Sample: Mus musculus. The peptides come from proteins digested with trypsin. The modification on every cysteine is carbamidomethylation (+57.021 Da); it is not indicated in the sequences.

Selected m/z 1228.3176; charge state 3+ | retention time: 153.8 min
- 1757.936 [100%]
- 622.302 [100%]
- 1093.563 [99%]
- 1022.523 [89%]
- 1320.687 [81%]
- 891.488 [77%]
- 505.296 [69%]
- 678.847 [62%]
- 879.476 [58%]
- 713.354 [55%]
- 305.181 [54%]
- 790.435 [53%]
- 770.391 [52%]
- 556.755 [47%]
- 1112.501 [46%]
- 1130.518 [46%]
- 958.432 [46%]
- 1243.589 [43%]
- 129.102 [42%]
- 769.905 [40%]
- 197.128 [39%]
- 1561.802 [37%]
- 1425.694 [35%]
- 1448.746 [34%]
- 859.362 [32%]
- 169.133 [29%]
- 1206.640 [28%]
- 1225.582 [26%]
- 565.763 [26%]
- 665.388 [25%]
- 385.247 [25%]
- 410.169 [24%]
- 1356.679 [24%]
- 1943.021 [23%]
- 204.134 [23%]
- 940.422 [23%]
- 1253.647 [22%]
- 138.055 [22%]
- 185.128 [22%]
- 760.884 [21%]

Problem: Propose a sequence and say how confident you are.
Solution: DGPSAGCTIVTALLSLALGQPVLQNLAMTGEVSLTGK (almost certain, 99%)

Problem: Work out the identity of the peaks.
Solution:
mz,ion
129.102,y1-18
169.133,int(PV-28)
185.128,int(AL)
197.128,int(PV)
204.134,y2
305.181,y3
385.247,int(IVTA)
410.169,b5-18
505.296,y5
790.435,y8
859.362,b9
879.476,y17(2+)
891.488,y9
940.422,b10-18
958.432,b10
1022.523,y10
1093.563,y11
1112.501,b12-18
1130.518,b12
1206.640,y12
1225.582,b13-18
1243.589,b13
1320.687,y13
1356.679,b14
1425.694,b15-18
1448.746,y14
1561.802,y15
1757.936,y17
1943.021,y19

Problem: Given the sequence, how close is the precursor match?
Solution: The theoretical value, m/z 1228.3180, yields a relative error of -0.3 ppm.

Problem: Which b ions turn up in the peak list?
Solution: b9, b10, b12, b13 and b14.